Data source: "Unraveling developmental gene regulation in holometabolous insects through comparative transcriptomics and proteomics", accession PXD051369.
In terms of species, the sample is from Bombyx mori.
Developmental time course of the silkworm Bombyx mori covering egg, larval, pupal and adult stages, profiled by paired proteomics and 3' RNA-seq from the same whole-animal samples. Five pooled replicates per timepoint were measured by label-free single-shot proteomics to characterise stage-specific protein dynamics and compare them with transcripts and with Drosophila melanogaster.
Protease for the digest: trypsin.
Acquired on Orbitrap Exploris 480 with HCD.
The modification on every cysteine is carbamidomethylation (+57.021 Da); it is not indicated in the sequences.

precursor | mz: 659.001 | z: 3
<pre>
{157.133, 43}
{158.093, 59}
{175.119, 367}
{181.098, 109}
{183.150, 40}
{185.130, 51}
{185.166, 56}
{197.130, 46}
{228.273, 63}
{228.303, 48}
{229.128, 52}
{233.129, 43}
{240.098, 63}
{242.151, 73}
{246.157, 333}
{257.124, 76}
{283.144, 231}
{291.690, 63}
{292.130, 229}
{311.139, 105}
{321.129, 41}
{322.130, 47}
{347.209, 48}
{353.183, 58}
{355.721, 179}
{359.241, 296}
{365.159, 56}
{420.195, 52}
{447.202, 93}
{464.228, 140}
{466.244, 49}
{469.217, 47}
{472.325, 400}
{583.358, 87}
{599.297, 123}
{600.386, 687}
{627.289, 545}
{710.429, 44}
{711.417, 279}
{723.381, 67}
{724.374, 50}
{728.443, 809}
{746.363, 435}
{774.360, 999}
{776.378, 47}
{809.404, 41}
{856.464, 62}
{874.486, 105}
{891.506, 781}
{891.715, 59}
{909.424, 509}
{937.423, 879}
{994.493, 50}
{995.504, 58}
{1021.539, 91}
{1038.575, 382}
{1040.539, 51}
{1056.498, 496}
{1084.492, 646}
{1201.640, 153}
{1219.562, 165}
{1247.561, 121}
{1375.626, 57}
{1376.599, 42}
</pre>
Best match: RGEVYFYFYQQLLAR plus a sodium ion in place of a proton (+21.982 Da), site not determined [0.90]
Neutral mass: 1973.981 Da
Peak annotations:
774.360  b6
937.423  b7
728.443  y6
891.506  y7
600.386  y5
1084.492  b8
627.289  b5
909.424  a7
1056.498  a8
746.363  a6
472.325  y4
1038.575  y8
175.119  y1
246.157  y2
359.241  y3
711.417  y6-NH3
283.144  internal YF-CO
292.130  internal YQ
1219.562  a9
1201.640  y9
464.228  b4
599.297  a5
1247.561  b9
874.486  y7-NH3
311.139  internal YF
447.202  b4-NH3
1021.539  y8-NH3
583.358  y5-NH3
257.124  internal QQ
242.151  internal QL
158.093  y1-NH3
1375.626  b10
365.159  b3
229.128  y2-NH3
185.130  internal LA
469.217  b7++
157.133  internal LA-CO